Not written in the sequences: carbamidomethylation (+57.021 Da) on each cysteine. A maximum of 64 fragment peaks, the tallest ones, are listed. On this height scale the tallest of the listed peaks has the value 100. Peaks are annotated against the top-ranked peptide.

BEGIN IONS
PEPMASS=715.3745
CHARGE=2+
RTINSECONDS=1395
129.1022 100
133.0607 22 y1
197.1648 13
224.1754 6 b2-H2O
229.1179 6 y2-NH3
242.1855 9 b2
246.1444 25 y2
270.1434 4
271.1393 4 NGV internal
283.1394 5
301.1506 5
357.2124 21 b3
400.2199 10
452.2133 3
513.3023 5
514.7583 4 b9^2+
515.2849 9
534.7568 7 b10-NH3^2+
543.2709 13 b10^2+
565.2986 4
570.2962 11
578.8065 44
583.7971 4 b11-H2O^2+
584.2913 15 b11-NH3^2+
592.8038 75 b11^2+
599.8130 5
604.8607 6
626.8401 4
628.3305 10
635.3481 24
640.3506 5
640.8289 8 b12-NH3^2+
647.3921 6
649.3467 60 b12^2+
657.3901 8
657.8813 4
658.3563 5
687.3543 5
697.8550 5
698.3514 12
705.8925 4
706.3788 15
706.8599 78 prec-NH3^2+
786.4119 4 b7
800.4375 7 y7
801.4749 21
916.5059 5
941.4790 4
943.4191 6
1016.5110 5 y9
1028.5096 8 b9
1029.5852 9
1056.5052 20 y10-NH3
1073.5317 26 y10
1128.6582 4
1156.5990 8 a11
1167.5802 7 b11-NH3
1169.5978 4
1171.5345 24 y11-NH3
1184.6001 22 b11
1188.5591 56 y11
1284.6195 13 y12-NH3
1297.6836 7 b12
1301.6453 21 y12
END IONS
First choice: KIDGSERQNGVLN - 0.99
Calculated mass: 1428.7321 Da; Precursor error: +1.6 ppm; Matched intensity: 60%; Cleavages seen: 10 of 12; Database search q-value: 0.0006; Precursor neutral mass: 1428.734 Da; Termini: one end was not made by the enzyme

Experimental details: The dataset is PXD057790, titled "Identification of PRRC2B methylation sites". The material is from Homo sapiens. Sample details: strain: HEK 293T; extract: chymotrypsin digest. Proteolysis was carried out with chymotrypsin. Note that the data were acquired on Q Exactive with HCD fragmentation.